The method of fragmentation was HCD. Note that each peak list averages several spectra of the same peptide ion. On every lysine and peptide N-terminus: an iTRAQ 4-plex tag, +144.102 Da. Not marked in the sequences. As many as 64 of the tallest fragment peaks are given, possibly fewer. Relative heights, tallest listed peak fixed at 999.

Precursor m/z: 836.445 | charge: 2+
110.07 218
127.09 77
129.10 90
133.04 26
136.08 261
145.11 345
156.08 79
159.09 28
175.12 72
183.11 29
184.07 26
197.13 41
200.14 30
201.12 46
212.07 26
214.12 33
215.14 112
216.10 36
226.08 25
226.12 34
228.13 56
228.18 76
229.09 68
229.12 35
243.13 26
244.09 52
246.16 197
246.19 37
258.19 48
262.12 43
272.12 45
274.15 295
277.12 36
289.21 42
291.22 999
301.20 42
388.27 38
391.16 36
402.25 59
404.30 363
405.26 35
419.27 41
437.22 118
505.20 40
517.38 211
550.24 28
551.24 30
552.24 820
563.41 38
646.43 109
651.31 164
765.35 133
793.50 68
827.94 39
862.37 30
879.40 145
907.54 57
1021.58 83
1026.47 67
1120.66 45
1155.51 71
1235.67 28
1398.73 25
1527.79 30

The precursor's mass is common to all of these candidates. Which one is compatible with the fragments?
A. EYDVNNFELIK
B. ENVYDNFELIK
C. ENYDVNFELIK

Answer: A, EYDVNNFELIK. Count of matched b and y ions: 18 for A, 12 for B and 13 for C.

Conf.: confident
Labelled peaks: 136.08 [imm Y], 145.11 [tag ion], 214.12 [VN internal], 215.14 [EL-CO internal], 229.09 [NN internal], 243.13 [EL internal], 246.16 [a1], 262.12 [NF internal], 274.15 [b1], 277.12 [FE internal], 291.22 [y1], 391.16 [NFE internal], 404.30 [y2], 437.22 [b2], 505.20 [NNFE internal], 517.38 [y3], 552.24 [b3], 646.43 [y4], 651.31 [b4], 765.35 [b5], 793.50 [y5], 827.94 [prec-NH3++], 862.37 [b6-NH3], 879.40 [b6], 907.54 [y6], 1021.58 [y7], 1026.47 [b7], 1120.66 [y8], 1155.51 [b8], 1235.67 [y9], 1398.73 [y10]